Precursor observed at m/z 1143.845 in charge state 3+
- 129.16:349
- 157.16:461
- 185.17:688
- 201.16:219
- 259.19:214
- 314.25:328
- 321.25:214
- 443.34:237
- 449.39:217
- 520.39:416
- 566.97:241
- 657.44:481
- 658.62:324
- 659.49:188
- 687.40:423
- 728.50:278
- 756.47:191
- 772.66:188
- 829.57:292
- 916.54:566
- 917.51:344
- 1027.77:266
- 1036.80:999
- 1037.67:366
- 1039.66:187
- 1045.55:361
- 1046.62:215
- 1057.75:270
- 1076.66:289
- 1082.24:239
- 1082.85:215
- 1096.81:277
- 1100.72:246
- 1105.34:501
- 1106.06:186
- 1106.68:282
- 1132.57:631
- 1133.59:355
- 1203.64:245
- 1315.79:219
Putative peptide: LAEEEDLFDSAHPEEGDLDLASESTAHAQSSK as its M+1 isotope (confidence 30%); else none of these (confidence 70%)
Fragment matches: {"y3+": 321.25, "y4+": 449.39, "y5+": 520.39, "y6+": 657.44, "y7+": 728.50, "y8+": 829.57, "y9+": 916.54, "y10+": 1045.55, "y11+": 1132.57, "y11++": 566.97, "y12+": 1203.64, "y20++": 1036.80, "y21++": 1105.34, "y30+++": 1082.24, "y31+++": 1106.06, "b2+": 185.17, "b3+": 314.25, "b4+": 443.34, "b6+": 687.40, "y1-H2O+": 129.16, "y20-H2O++": 1027.77, "a2+": 157.16, "y9+ 13C": 917.51, "y10+ 13C": 1046.62, "y11+ 13C": 1133.59}

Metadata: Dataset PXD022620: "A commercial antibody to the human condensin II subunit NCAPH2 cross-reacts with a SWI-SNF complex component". Organism: Homo sapiens. The sample: extract: on-bead tryptic digest of immunoprecipitate; method: Orbitrap Fusion. Proteins were digested with trypsin. The fragmentation method was HCD. The fragment scans are low resolution (about ±0.5 m/z).